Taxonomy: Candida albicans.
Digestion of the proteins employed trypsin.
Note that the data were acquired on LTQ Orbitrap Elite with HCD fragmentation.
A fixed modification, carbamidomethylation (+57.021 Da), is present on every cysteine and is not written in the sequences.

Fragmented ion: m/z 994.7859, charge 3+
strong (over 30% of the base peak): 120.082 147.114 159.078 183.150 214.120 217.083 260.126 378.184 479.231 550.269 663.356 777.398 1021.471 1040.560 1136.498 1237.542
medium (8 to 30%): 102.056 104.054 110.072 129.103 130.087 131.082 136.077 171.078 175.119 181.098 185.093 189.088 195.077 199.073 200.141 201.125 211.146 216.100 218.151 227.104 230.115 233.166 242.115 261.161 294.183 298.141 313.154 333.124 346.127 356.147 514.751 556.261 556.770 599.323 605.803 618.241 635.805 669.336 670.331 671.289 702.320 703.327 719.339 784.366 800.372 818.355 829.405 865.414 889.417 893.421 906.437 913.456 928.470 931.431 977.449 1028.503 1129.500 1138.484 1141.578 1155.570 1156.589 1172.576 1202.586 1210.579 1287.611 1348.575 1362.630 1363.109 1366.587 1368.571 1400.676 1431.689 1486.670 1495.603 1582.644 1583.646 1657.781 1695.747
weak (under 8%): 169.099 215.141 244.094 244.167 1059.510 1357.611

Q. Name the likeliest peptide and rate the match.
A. TGTPLFSSHMLDLSEETDDENIATCAK [0.99]

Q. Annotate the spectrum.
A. 550.269 y(5), 479.231 y(4), 378.184 y(3), 159.078 b(2), 1237.542 y(11), 1136.498 y(10), 183.150 internal-PL-CO, 260.126 b(3), 217.083 internal-SE, 777.398 y(7), 120.082 F immonium, 1021.471 y(9), 663.356 y(6), 147.114 y(1), 129.103 y(1)-H2O, 906.437 y(8), 211.146 internal-PL, 1366.587 y(12), 218.151 y(2), 1287.611 b(12), 110.072 H immonium, 201.125 y(2)-NH3, 102.056 E immonium, 346.127 internal-SEE, 130.087 y(1)-NH3, 261.161 internal-LF, 131.082 a(2), 669.336 internal-PLFSSH, 242.115 b(3)-H2O, 1172.576 b(11), 889.417 y(8)-NH3, 189.088 internal-SE-CO, 599.323 b(6)-H2O, 199.073 internal-SE-H2O, 233.166 internal-LF-CO, 216.100 internal-EN-CO, 333.124 internal-ATC, 200.141 y(2)-H2O, 1348.575 y(12)-H2O, 1695.747 y(15), 104.054 M immonium, 1059.510 b(10), 244.094 internal-EN

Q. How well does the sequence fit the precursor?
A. The calculated value is m/z 994.7830, and the resulting error is +3.0 ppm.